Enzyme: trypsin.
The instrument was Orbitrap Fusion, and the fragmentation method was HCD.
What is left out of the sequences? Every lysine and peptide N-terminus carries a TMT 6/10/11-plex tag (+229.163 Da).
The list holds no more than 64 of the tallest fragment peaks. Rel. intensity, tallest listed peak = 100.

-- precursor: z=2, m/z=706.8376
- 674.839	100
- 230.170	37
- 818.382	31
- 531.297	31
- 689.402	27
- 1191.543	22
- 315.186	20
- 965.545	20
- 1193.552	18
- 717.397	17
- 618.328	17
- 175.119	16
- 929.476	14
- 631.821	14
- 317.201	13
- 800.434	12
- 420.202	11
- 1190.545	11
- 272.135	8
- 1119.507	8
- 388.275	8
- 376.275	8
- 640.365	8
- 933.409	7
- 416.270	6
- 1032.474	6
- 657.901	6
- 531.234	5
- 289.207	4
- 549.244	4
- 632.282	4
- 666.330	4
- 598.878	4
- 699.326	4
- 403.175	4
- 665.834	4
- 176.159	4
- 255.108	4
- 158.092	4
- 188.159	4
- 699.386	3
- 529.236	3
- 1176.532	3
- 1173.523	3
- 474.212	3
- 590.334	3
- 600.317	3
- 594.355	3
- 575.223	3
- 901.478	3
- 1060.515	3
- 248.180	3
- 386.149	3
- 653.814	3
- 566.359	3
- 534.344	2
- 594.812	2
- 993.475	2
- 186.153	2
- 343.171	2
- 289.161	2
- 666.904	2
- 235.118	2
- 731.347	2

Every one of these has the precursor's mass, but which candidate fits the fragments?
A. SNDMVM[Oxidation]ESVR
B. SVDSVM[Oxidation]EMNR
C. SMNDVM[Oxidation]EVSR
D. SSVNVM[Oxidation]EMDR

B - SVDSVM[Oxidation]EMNR. Count of matched b and y ions: 2 for A, 10 for B, 2 for C and 2 for D.

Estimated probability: 0.99
Identified fragments:
y1: 175.119
y2: 289.161
y3: 420.202
y4: 549.244
b1: 317.201
b2: 416.270
b3: 531.297
b4: 618.328
b5: 717.397
b7: 993.475
y1-NH3: 158.092
y2-NH3: 272.135
y3-NH3: 403.175
y4-H2O: 531.234
y5-CH4SO: 632.282
y6-CH4SO: 731.347
y7-CH4SO: 818.382
y8-CH4SO: 933.409
y9-CH4SO: 1032.474
b4-H2O: 600.317
b5-H2O: 699.386
b6-CH4SO: 800.434
b7-CH4SO: 929.476
b8-CH4SO: 1060.515
a1: 289.207
a2: 388.275
a4: 590.334
a5: 689.402
precursor-CH4SO^2: 674.839
cleaved tag: 230.170